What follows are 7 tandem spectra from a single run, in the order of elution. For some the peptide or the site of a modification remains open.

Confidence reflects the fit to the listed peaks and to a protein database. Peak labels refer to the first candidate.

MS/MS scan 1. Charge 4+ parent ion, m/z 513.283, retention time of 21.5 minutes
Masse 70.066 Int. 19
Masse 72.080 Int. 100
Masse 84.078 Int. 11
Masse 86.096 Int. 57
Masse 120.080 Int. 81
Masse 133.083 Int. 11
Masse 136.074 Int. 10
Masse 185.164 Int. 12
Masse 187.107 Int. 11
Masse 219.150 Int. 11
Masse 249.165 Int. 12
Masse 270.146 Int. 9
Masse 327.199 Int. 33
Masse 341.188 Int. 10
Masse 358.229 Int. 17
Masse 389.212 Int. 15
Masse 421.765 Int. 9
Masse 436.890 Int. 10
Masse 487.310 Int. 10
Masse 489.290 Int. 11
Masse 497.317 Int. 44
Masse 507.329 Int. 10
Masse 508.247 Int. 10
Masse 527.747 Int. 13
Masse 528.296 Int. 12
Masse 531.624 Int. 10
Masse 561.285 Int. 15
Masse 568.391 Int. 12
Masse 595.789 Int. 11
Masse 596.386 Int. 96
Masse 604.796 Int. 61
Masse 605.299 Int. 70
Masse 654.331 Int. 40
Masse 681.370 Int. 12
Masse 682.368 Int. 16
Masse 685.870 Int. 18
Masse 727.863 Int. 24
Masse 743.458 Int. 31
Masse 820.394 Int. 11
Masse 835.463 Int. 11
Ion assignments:
y3	489.290
y6	820.394
y9^2	561.285
y10^2	604.796
y11^2	654.331
y12^2	727.863
b4	497.317
b4^2	249.165
b5	596.386
b6	743.458
b7^2	421.765
y10-18^2	595.789
a5	568.391
int. VS	187.107
V immonium	72.080
L/I immonium	86.096
F immonium	120.080
y10^2 iso1	605.299
Ranking: {"LRVQVFVSSITESDRWK": "90%"}
Monoisotopic mass: 2049.1007 Da
Explained intensity: 71%
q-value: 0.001
Observed mass: 2049.103 Da
Residues whose order the peaks leave open: L1-Q4, S9-T11, E12-D14, R15-K17

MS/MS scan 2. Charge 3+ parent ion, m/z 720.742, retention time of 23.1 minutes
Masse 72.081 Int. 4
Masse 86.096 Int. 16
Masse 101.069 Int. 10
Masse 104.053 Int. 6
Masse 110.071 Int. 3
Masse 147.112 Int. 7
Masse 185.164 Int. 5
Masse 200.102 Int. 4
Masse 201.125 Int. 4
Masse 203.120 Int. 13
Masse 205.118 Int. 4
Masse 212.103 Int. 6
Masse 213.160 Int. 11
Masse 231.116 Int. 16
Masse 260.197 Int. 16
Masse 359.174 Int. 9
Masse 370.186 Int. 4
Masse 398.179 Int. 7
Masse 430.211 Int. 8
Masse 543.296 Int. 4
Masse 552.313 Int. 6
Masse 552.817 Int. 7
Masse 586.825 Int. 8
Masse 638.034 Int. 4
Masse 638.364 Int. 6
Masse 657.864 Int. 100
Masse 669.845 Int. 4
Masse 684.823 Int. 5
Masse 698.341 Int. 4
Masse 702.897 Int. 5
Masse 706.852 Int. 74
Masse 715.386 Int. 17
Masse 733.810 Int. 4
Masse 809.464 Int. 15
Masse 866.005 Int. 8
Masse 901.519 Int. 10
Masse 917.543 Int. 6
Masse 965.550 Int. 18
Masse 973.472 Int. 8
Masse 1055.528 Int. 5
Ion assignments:
y3^2	205.118
y13^2	809.464
y14^2	866.005
y16^2	965.550
b2	231.116
b3	359.174
b4	430.211
b5	543.296
a2	203.120
V immonium	72.081
L/I immonium	86.096
Q immonium	101.069
M immonium	104.053
H immonium	110.071
Ranking: {"MVQAITLEIFLNHKIHPR": "90%"}
Monoisotopic mass: 2159.2037 Da
Explained intensity: 29%
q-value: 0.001
Observed mass: 2159.204 Da
Residues whose order the peaks leave open: M1-V2, T6-I15, H16-R18

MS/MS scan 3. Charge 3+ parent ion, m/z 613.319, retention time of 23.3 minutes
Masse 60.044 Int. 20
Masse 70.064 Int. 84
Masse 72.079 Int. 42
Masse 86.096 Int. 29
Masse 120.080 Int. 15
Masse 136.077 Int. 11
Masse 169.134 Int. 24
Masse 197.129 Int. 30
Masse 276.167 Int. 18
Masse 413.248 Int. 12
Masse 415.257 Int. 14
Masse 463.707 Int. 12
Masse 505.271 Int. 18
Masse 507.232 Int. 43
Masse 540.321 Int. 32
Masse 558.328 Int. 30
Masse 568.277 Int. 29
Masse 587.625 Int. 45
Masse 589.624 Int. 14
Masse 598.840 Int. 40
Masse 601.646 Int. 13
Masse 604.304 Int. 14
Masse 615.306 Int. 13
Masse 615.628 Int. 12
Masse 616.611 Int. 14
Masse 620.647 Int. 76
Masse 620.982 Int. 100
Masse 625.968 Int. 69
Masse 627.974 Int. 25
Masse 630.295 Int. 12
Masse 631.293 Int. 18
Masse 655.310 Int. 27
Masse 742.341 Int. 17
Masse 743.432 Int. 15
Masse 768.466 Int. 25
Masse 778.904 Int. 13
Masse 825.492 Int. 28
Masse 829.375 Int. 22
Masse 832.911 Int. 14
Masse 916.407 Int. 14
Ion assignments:
y2	276.167
y4	568.277
y5	655.310
y6	742.341
y7	829.375
y8	916.407
y9^2	507.232
b2	197.129
b5	558.328
b7	768.466
b8	825.492
b5-18	540.321
a2	169.134
S immonium	60.044
P immonium	70.064
V immonium	72.079
L/I immonium	86.096
F immonium	120.080
Y immonium	136.077
Ranking: {"VPFTLPLGPSSSSYETR": "99%"}
Monoisotopic mass: 1836.9258 Da
Explained intensity: 49%
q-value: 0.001
Observed mass: 1836.935 Da
Residues whose order the peaks leave open: V1-P2, F3-L5, P6-L7, Y14-E15, T16-R17

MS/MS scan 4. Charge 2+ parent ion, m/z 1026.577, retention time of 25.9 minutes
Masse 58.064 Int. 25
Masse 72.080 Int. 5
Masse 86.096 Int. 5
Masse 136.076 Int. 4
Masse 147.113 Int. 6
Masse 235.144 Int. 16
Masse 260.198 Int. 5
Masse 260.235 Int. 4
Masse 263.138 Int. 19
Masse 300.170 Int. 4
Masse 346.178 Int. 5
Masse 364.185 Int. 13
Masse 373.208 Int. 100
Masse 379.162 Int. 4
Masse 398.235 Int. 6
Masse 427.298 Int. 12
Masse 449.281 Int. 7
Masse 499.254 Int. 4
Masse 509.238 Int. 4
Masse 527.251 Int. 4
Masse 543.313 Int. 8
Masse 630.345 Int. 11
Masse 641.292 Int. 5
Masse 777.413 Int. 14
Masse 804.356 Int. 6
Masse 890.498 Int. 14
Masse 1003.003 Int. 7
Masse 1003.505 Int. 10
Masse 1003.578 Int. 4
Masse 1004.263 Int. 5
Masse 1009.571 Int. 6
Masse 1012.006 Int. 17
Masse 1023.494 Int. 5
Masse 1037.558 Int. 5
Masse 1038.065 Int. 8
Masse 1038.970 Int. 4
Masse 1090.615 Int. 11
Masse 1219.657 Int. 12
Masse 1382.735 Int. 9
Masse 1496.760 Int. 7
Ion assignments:
y1	147.113
y2	260.198
y13	1382.735
b2	300.170
V immonium	72.080
L/I immonium	86.096
Ranking: {"WLLSAVSASGTTETLKFLK": "60%", "another sequence or form": "40%"}
Observed mass: 2051.139 Da

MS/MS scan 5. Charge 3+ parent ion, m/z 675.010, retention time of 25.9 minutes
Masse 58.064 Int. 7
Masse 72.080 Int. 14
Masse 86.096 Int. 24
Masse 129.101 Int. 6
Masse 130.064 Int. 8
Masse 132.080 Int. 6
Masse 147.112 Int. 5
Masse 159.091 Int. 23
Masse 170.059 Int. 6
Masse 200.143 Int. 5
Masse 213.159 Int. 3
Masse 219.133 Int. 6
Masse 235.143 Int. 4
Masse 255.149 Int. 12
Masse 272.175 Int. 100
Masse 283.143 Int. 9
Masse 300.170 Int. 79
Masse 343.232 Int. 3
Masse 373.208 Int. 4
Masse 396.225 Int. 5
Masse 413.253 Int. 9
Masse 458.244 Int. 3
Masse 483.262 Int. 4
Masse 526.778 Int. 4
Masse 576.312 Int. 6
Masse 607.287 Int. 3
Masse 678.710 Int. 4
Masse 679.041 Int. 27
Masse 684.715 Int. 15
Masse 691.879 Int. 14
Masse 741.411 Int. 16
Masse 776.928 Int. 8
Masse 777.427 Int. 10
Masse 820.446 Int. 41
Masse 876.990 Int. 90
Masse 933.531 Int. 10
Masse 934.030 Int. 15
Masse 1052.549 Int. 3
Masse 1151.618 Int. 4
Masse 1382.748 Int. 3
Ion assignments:
y1	147.112
y3	373.208
y7	777.427
y1-18	129.101
a2	235.143
V immonium	72.080
L/I immonium	86.096
Ranking: {"VYTYNYESILFSGIPEK": "60%", "another sequence or form": "40%"}
Observed mass: 2022.008 Da

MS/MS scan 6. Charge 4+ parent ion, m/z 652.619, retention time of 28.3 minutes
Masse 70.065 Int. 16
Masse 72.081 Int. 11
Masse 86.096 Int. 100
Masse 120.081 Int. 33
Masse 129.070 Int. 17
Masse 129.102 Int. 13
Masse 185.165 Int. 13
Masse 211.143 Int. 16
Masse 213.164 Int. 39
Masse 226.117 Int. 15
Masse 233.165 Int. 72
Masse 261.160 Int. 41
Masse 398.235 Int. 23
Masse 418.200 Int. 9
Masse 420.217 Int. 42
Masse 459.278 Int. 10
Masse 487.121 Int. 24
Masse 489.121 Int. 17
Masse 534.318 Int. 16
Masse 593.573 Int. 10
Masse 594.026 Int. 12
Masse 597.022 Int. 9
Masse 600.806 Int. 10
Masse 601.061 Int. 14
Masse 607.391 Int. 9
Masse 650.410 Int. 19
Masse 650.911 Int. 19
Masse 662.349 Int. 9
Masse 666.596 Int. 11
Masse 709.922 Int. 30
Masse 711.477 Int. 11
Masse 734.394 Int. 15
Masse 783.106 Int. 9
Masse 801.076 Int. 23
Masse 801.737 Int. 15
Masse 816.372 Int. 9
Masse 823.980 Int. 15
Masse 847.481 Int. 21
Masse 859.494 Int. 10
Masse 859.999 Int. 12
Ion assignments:
y13^2	709.922
y15^2	823.980
y16^2	859.494
y17^3	597.022
y23^3	783.106
b2	261.160
y1-18	129.102
y10-18^2	534.318
a2	233.165
int. LP	211.143
P immonium	70.065
V immonium	72.081
L/I immonium	86.096
F immonium	120.081
y16^2 iso1	859.999
Ranking: {"FLPISSSSAADIPVHIQIDAITALK": "60%", "another sequence or form": "40%"}
Observed mass: 2606.447 Da

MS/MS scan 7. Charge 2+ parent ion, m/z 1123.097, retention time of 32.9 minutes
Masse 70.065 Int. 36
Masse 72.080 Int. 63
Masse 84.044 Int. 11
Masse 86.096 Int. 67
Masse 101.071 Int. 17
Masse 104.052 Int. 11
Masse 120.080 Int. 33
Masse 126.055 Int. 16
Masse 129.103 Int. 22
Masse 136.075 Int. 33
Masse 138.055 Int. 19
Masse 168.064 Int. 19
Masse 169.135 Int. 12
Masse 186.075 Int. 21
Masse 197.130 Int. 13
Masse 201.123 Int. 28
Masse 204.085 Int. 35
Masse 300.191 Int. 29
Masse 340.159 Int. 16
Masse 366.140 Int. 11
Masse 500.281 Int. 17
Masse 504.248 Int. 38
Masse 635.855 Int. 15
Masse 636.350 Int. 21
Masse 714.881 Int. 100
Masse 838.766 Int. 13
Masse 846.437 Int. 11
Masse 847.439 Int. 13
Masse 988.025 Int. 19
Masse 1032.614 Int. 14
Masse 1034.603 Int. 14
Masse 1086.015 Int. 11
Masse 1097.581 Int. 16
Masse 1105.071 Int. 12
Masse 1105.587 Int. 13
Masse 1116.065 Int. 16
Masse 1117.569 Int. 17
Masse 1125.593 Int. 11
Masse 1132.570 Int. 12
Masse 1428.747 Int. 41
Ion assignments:
y4	504.248
b9	1034.603
y1-18	129.103
a2	201.123
int. SVI	300.191
P immonium	70.065
V immonium	72.080
E-18 immonium	84.044
L/I immonium	86.096
M immonium	104.052
F immonium	120.080
Ranking: {"LDFLVFSVIADSHILAPEMK": "60%", "another sequence or form": "40%"}
Observed mass: 2244.179 Da

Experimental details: Proteolysis: trypsin. Fragmentation = CID.